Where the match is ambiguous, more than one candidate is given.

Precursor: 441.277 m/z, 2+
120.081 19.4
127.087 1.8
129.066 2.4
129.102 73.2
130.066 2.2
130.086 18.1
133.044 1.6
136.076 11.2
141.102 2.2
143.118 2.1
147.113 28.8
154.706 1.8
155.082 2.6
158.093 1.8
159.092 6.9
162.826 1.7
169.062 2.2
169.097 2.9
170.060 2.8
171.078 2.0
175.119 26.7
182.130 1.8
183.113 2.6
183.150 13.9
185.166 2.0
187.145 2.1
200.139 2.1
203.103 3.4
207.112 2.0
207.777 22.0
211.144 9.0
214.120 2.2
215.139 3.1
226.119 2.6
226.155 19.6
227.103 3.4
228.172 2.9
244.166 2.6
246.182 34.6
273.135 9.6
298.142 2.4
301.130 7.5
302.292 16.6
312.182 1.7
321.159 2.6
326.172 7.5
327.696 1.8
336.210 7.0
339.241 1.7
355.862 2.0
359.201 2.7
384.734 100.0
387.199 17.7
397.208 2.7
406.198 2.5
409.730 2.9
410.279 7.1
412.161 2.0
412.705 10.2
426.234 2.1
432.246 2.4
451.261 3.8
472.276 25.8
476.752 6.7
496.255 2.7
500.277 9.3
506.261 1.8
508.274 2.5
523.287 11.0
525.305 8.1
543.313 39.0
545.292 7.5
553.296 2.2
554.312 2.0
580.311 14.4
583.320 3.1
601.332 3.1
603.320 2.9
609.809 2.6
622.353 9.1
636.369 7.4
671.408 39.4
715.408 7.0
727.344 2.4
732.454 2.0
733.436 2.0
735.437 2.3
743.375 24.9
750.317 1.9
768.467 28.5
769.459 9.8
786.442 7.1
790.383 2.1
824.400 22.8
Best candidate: LPKAPEVK
Posterior probability: 0.99
Lower-ranked matches: none close
PTMs: none
Backbone bonds with an ion: 6 of 7
Protein match: Periaxin (PRX, Q9BXM0)
Neutral mass: 880.539 Da
Residues whose order the peaks leave open: P5-E6
Fragment ions:
- 384.734: y7++
- 129.102: y1-H2O
- 671.408: y6
- 543.313: y5
- 246.182: y2
- 147.113: y1
- 768.467: y7
- 472.276: y4
- 226.155: int PK
- 130.086: y1-NH3
- 183.150: a2
- 523.287: int PKAPE
- 622.353: int PKAPEV
- 211.144: b2
- 525.305: y5-H2O
- 326.172: int PEV
- 636.369: b6
- 410.279: b4
- 336.210: y6++
- 227.103: int PE
- 228.172: y2-H2O
- 169.097: int AP
- 397.208: int APEV
- 298.142: int APE
- 735.437: b7
- 141.102: int AP-CO
- 200.139: int KA
- 426.234: int KAPE
- 327.696: y6-NH3++
- 339.241: b3

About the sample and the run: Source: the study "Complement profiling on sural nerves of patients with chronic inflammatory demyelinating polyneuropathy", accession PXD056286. The origin of the sample is Homo sapiens. Conditions of this sample: material: sural nerve. Cleaved with trypsin. Spectra from Q Exactive HF, fragmentation method HCD.